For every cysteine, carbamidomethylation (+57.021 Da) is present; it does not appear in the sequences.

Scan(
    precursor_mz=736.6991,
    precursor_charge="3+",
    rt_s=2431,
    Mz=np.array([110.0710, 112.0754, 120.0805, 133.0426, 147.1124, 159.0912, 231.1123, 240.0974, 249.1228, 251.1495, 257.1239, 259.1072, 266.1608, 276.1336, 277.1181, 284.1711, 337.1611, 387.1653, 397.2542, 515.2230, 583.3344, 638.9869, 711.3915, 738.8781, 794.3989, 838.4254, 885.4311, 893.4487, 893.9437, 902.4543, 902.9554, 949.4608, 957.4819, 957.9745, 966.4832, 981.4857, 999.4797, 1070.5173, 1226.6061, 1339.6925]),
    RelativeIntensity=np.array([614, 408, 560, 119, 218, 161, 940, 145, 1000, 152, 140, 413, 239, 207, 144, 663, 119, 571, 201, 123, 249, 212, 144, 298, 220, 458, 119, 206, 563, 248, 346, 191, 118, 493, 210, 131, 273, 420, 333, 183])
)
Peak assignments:
y1	147.11
y2	284.17
y3	397.25
y4	583.33
y5	711.39
y7	999.48
y8	1070.52
y9	1226.61
y10	1339.69
y11^2	738.88
y13^2	838.43
y14^2	902.45
y15^2	966.48
b2	277.12
y2-18	266.16
y12-17^2	794.40
y14-17^2	893.94
y15-17^2	957.97
b2-18	259.11
b3-18	387.17
b4-18	515.22
a2	249.12
int HL	251.15
int QQ	257.12
int FQ	276.13
int AQH	337.16
H immonium	110.07
F immonium	120.08
C(cam) immonium	133.04
W immonium	159.09
y14^2 M+1	902.96
Best match: EFQQAQHLRACQQWLHK - almost certain
Mods: only the fixed ones | Molecular formula: C97H146N32O26S | Mass error: -2.4 ppm | Share of listed intensity explained: 80% | Cleavages seen: 13 of 16 | Measured neutral mass: 2207.075 Da | Stretches of unproven order: E1-F2, A5-Q6, C11-Q12

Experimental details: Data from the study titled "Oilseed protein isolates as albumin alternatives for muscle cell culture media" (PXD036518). Recorded for this sample: organism: Brassica napus; material: rapeseed protein isolate; extract: alkaline extraction, acid precipitation, soluble at pH 7.2, ultrafiltration 3 kDa. The peptides come from proteins digested with trypsin. The spectra come from Orbitrap Exploris 480, and fragmentation was by HCD.